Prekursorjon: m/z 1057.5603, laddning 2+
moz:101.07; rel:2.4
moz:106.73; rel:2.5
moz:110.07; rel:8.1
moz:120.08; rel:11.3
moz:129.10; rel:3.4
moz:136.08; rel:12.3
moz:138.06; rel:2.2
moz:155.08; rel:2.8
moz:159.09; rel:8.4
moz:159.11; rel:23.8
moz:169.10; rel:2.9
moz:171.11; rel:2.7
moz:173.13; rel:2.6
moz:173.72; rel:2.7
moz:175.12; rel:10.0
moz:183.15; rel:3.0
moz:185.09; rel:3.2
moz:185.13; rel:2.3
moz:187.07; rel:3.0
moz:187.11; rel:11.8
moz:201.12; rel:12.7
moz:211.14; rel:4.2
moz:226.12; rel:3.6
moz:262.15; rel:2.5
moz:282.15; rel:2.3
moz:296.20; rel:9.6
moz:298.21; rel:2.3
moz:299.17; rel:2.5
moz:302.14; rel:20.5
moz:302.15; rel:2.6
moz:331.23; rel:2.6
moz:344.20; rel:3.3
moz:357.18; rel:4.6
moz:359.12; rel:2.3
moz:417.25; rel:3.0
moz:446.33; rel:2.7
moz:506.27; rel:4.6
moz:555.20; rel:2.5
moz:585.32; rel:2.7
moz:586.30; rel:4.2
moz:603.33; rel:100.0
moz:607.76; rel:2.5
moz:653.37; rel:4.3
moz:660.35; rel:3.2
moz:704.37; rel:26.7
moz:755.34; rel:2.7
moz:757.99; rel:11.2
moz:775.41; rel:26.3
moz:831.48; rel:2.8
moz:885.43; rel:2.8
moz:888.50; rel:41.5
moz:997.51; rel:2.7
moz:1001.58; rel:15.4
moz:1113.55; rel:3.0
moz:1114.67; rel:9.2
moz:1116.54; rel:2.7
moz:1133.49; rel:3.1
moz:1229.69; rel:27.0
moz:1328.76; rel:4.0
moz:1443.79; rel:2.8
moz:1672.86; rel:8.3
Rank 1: LSIQDNN[Deamidated]VDLILATPPFSR
How sure: highly likely
Other candidates: LSIQDN[Deamidated]NVDLILATPPFSR, less likely
Same sequence; the site is what is uncertain.
Intensity explained: 65%; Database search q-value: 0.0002; Observed mass: 2113.106 Da; Residues whose order the peaks leave open: L1-S2, I3-Q4, D5-N6, P16-F17
Ions assigned for the first candidate: 101.07 -> Q immonium; 120.08 -> F immonium; 173.13 -> a2; 175.12 -> y1; 185.13 -> int(LA); 201.12 -> b2; 262.15 -> y2; 296.20 -> b3-H2O; 298.21 -> int(ILA); 357.18 -> int(IQD); 506.27 -> y4; 585.32 -> y5-H2O; 586.30 -> y5-NH3; 603.33 -> y5; 704.37 -> y6; 775.41 -> y7; 885.43 -> b8; 888.50 -> y8; 1001.58 -> y9; 1113.55 -> b10; 1114.67 -> y10; 1229.69 -> y11; 1328.76 -> y12; 1443.79 -> y13; 1672.86 -> y15

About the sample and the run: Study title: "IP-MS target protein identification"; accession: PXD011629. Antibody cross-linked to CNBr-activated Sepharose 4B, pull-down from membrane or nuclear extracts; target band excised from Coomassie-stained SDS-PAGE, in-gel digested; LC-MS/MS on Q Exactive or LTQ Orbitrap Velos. Conditions of this sample: material: SDS-PAGE gel band of immunoprecipitate; treatment: immunoprecipitation with monoclonal antibody; extract: antibody pull-down, in-gel digest. Enzymatic digestion was performed using trypsin. For these spectra the fragmentation method was HCD.